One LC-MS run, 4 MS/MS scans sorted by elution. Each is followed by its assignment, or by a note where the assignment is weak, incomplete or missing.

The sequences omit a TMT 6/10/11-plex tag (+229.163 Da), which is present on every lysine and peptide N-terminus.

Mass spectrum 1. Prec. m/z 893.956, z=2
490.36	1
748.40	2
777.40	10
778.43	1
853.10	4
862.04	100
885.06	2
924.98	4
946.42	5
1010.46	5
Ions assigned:
777.40  y5
1010.46  b6
885.06  parent-18^2
748.40  b4
490.36  y2
778.43  y5 isotope
Peptide call: LM[+31.9898]IEM[+15.9949]DGTENK 40%

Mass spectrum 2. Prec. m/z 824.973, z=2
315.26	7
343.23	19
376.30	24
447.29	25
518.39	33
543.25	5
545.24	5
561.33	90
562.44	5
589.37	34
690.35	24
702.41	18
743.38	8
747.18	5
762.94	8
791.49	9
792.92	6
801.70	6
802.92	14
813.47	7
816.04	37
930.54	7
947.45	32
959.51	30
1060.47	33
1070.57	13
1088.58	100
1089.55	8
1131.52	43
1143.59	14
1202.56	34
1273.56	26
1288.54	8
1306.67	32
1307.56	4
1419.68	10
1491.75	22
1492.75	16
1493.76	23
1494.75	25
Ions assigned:
1088.58  y8
561.33  b2
1131.52  b7
816.04  parent-18^2
589.37  y4
1202.56  b8
518.39  y3
1060.47  b6
1306.67  y9
947.45  b5
959.51  y7
1273.56  b9
447.29  y2
690.35  b3
376.30  y1
343.23  b1
702.41  y5
1070.57  y8-18
791.49  a4
1288.54  y9-18
1089.55  y8 isotope
813.47  y6-17
315.26  a1
930.54  b5-17
562.44  b2 isotope
543.25  b2-18
1307.56  y9 isotope
Peptide call: LW[+31.9898]EEQLAAAK 90%

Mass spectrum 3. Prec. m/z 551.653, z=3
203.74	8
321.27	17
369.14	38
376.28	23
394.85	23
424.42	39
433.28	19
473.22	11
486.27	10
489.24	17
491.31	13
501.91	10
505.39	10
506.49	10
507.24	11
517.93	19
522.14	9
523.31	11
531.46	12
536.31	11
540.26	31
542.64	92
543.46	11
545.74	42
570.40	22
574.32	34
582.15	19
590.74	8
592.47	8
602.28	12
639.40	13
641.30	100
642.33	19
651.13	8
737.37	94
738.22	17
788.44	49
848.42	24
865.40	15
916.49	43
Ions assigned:
641.30  b4
737.37  y4
542.64  y7^2
788.44  b5
916.49  b6
545.74  parent-18^3
369.14  y4^2
574.32  y3
540.26  b7^2
848.42  y5-17
376.28  y1
394.85  b5^2
570.40  b3
433.28  y5^2
642.33  b4 isotope
738.22  y4 isotope
865.40  y5
639.40  b9^2
491.31  y2
531.46  b7-18^2
473.22  y2-18
507.24  y6^2
Peptide call: LVQAFQYT[-18.0106]DK 70% / LVQAFQYTD[-18.0106]K 20%
Positional isomers that this scan does not fully resolve.

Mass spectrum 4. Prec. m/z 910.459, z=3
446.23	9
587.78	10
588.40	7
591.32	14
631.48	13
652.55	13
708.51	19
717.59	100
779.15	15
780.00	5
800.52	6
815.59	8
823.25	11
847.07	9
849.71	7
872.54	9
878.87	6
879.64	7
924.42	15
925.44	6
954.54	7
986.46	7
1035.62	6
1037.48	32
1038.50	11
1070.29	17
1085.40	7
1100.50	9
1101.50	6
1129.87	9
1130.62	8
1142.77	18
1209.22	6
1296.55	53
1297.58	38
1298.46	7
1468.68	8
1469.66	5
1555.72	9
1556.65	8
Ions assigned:
717.59  b11^2
1296.55  y11
1297.58  y11 isotope
1037.48  b7
708.51  b11-18^2
1142.77  b18^2
1070.29  y19^2
924.42  b6
591.32  b3
631.48  b9^2
1038.50  b7 isotope
823.25  y7
587.78  b8^2
872.54  b14^2
1100.50  y9
847.07  y15^2
446.23  y4
1555.72  y14
815.59  b13^2
1468.68  y13
1556.65  y14 isotope
986.46  y8
1085.40  b17^2
1035.62  b16^2
925.44  b6 isotope
1101.50  y9 isotope
1469.66  y13 isotope
Peptide call: FVDGLM[+31.9898]IHSGDPVNYYVDTAVR 85%

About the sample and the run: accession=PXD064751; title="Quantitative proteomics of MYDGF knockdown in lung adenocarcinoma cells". Species of origin: Homo sapiens. The digesting enzyme was trypsin. Measured on Orbitrap Fusion Lumos (CID). Fragment masses are of low resolution, good to about 0.5 m/z.